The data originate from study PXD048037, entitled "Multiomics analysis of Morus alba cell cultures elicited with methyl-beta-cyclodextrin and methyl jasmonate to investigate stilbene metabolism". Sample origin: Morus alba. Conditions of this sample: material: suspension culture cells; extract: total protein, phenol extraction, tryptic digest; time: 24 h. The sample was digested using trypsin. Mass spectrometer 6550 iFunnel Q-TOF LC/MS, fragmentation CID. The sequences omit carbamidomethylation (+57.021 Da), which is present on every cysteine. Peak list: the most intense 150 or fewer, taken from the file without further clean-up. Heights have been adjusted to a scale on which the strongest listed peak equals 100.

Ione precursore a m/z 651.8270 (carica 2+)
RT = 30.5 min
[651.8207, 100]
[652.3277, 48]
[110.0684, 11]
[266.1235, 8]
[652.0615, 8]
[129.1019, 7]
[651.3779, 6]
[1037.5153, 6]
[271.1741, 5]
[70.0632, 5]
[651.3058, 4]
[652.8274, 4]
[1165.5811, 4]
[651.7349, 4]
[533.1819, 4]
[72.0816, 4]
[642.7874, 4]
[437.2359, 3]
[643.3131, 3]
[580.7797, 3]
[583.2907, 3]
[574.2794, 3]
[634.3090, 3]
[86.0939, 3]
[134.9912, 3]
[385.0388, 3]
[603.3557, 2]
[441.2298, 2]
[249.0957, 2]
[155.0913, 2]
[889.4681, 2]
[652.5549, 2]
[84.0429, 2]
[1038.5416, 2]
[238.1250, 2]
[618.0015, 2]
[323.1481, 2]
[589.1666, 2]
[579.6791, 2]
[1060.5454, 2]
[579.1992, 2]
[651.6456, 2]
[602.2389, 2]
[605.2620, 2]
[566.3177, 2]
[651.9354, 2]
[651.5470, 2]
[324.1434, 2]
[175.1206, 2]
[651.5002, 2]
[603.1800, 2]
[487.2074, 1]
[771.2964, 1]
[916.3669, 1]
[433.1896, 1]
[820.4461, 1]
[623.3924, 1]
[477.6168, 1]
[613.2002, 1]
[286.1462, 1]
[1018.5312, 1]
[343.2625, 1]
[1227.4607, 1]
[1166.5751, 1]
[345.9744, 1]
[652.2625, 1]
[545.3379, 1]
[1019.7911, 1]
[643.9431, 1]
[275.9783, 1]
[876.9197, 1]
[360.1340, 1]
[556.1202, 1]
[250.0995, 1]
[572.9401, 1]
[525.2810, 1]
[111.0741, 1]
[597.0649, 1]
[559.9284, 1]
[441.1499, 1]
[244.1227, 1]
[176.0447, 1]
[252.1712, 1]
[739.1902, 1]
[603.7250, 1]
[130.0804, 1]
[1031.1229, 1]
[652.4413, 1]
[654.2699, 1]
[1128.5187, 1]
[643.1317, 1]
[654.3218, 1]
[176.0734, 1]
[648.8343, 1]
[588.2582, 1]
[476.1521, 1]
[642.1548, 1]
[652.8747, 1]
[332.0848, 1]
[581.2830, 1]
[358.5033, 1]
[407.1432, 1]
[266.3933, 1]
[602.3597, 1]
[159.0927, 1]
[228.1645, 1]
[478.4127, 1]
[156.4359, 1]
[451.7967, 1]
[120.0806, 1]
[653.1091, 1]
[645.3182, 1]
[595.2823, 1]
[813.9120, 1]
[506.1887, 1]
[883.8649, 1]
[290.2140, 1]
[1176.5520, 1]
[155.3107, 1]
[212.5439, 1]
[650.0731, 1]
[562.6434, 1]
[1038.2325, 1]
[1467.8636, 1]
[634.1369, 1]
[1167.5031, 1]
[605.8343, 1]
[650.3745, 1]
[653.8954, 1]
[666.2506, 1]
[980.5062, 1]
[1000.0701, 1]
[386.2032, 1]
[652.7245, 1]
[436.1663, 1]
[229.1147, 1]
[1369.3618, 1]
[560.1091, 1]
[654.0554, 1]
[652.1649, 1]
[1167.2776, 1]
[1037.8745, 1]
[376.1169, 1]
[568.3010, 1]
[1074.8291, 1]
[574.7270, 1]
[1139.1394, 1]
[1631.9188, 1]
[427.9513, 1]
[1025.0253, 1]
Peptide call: HQGCFAGGTVLR, very strong
PTMs: only the fixed ones; Theoretical neutral mass: 1301.6299 Da; Precursor error: +7.3 ppm; Intensity explained: 41%; Backbone bonds with an ion: 7 of 11; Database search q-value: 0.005; Specificity: one end was not made by the enzyme; Order not fixed by the main ion series: C4-A6, G8-T9, V10-L11
Labelled peaks: 175.1206: y1+ +R, 545.3379: y5+, 602.3597: y6+ +G, 1037.5153: y10+, 1165.5811: y11+ +Q, 583.2907: y11++, 266.1235: b2+ +HQ, 323.1481: b3+ +G, 916.3669: b9+, 1128.5187: b11+ +VL, 271.1741: y2-NH3+, 574.2794: y11-H2O++, 249.0957: b2-NH3+, 643.3131: p-NH3++, 651.8207: p++, 436.1663: GCFA internal, 72.0816: Imm-V, 84.0429: Imm-Q-NH3, 86.0939: Imm-L/I, 120.0806: Imm-F, 1166.5751: y11+ 13C